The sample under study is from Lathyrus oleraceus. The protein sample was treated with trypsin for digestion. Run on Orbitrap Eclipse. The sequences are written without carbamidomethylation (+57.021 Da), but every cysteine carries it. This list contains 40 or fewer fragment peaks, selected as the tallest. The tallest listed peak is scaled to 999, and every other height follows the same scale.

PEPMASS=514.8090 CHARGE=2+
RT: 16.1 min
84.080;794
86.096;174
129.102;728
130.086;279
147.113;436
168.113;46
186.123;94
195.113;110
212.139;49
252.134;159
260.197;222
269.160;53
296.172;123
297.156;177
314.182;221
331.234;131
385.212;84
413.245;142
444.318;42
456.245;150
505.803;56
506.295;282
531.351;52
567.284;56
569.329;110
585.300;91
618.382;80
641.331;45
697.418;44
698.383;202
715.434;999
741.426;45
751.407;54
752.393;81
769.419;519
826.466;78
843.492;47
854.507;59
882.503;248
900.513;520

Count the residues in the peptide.
The peptide has 10 residues.

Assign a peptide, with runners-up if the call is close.
KGQPSSLALK
Estimated confidence: confident

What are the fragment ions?
84.080 -> immonium K-NH3 | 86.096 -> immonium L/I | 129.102 -> y1-H2O | 130.086 -> y1-NH3 | 147.113 -> y1 | 168.113 -> b2-H2O | 186.123 -> b2 | 260.197 -> y2 | 296.172 -> b3-H2O | 297.156 -> b3-NH3 | 314.182 -> b3 | 331.234 -> y3 | 385.212 -> b8++ | 413.245 -> y8-H2O++ | 444.318 -> y4 | 456.245 -> internal PSSLA | 505.803 -> p-H2O++ | 506.295 -> p-NH3++ | 531.351 -> y5 | 567.284 -> b6-H2O | 569.329 -> internal PSSLAL | 585.300 -> b6 | 618.382 -> y6 | 697.418 -> y7-H2O | 698.383 -> b7 | 715.434 -> y7 | 741.426 -> a8 | 751.407 -> b8-H2O | 752.393 -> b8-NH3 | 769.419 -> b8 | 826.466 -> y8-NH3 | 843.492 -> y8 | 854.507 -> a9 | 882.503 -> b9 | 900.513 -> y9

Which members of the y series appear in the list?
y1, y2, y3, y4, y5, y6, y7, y8 and y9.

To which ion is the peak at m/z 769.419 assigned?
The ion b8 accounts for m/z 769.419: the first 8 residues (KGQPSSLA), charge 1+.

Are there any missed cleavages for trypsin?
Number missed: 1, directly after K1.

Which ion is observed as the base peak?
The ion at m/z 715.434 is y7, corresponding to the last 7 residues (PSSLALK), charge 1+.